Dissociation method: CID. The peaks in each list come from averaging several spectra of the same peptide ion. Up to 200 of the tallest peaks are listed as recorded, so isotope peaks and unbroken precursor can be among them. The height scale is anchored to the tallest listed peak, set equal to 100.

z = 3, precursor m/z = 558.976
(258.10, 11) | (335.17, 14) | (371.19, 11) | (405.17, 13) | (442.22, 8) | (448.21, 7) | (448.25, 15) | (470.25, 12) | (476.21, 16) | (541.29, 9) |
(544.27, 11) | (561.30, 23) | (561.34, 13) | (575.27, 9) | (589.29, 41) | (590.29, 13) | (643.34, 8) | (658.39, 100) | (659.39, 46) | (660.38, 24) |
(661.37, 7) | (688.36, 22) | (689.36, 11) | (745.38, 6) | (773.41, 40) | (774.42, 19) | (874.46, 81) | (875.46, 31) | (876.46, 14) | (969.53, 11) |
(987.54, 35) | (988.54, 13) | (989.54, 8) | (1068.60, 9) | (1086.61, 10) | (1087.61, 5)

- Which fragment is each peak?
  335.17: y3
448.25: y4
561.34: y5
658.39: y6
773.41: y7
874.46: y8
987.54: y9
1086.61: y10
476.21: b5
589.29: b6
688.36: b7
969.53: y9-H2O
1068.60: y10-H2O
448.21: a5
561.30: a6
258.10: GAE internal
371.19: GAEL internal
405.17: FGAE internal
590.29: b6 isotope
659.39: y6 isotope
689.36: b7 isotope
774.42: y7 isotope
875.46: y8 isotope
876.46: y8 2nd isotope
988.54: y9 isotope
989.54: y9 2nd isotope
1087.61: y10 isotope

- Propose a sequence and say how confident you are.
  AFGAELVLTDPLLGMK
Chance of being right: 99%